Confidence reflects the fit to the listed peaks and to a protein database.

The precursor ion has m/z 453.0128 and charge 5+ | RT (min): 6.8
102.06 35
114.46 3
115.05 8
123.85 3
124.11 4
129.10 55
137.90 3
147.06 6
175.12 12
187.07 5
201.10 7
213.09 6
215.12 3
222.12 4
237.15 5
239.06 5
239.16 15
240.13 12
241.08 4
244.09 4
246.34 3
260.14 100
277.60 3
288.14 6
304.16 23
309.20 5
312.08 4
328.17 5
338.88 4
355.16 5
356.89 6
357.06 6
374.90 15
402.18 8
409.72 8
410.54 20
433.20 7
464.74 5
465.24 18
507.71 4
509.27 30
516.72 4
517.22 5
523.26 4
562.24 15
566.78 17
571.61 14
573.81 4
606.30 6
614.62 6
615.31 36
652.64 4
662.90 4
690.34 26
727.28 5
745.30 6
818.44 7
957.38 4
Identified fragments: 175.12 is y1 | 304.16 is y2 | 433.20 is y3 | 562.24 is y4 | 690.34 is y5 | 818.44 is y6 | 409.72 is y6++ | 509.27 is y8++ | 566.78 is y9++ | 615.31 is y10++ | 410.54 is y10+++ | 288.14 is b2 | 402.18 is b4 | 516.72 is b9++ | 464.74 is y7-H2O++ | 465.24 is y7-NH3++ | 606.30 is y10-H2O++ | 507.71 is b9-H2O++ | 147.06 is a1 | 260.14 is a2 | 115.05 is internal-GG | 187.07 is internal-GE | 213.09 is internal-DP | 244.09 is internal-GGE | 102.06 is Imm-E
Rank 1: [Carbamyl]-MLGGEEEKDPDAQKKEEER (confidence 99%)
Chemical formula: C91H149N27O38S; Theoretical neutral mass: 2260.0278 Da; Precursor mass error: -0.1 ppm; Share of listed intensity explained: 64%; Source protein: Complexin-2 (CPLX2, Q6PUV4); Organism: Homo sapiens; Order taken from the database: M1-L2, E5-D9, A12-Q13

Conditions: The biological material was derived from Homo sapiens. The sample: run type: fraction series; material: post-mortem brain tissue; clinical group: dementia; fraction: ERLIC fraction 14. Digestion protease: trypsin. These are HCD spectra.